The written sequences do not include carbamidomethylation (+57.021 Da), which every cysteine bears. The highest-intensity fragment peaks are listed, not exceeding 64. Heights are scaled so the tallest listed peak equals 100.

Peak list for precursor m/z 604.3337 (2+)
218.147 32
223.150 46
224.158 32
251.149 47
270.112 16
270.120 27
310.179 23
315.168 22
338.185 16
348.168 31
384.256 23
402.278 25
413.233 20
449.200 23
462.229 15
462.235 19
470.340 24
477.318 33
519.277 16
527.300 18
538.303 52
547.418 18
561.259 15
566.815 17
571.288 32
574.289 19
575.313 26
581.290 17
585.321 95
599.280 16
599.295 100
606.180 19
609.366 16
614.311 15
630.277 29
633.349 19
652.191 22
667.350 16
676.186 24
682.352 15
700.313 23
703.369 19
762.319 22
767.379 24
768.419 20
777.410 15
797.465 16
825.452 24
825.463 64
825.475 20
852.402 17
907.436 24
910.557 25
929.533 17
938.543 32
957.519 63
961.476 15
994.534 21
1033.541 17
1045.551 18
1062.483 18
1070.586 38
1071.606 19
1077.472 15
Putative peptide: HISNFILLHN
Confidence: almost certain, 99%
Other possibilities: none close
PTMs: none; Chemical formula: C56H86N16O14; Calculated monoisotopic mass: 1206.6509 Da; Precursor error: +1.6 ppm; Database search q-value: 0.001; From protein: 2-succinyl-6-hydroxy-2, 4-cyclohexadiene-1-carboxylate synthase (NEF87_004572, A0ABY6HXN9); Protein's organism: Candidatus Lokiarchaeum; Measured neutral mass: 1206.653 Da; Order not shown by the fragments: N4-F5
Annotated peaks: b5 599.295 | b7 825.463 | y8 957.519 | b9^2 538.303 | b2 251.149 | y9 1070.586 | int ILLH 477.318 | b8 938.543 | y2 270.120 | int ISN 315.168 | b7^2 413.233 | int ISNF 462.235 | y9-NH3^2 527.300 | b5-H2O 581.290 | a7 797.465 | y5 609.366 | b3 338.185

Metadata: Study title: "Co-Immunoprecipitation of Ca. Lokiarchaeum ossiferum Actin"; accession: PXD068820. The sample is from Candidatus Lokiarchaeum ossiferum. Sample conditions: material: formaldehyde-crosslinked cell lysate; treatment: anti-Lokiactin antibody pull-down; extract: immunoprecipitation, on-bead digest. The digest was prepared with trypsin. Measurements were performed with timsTOF HT as the instrument.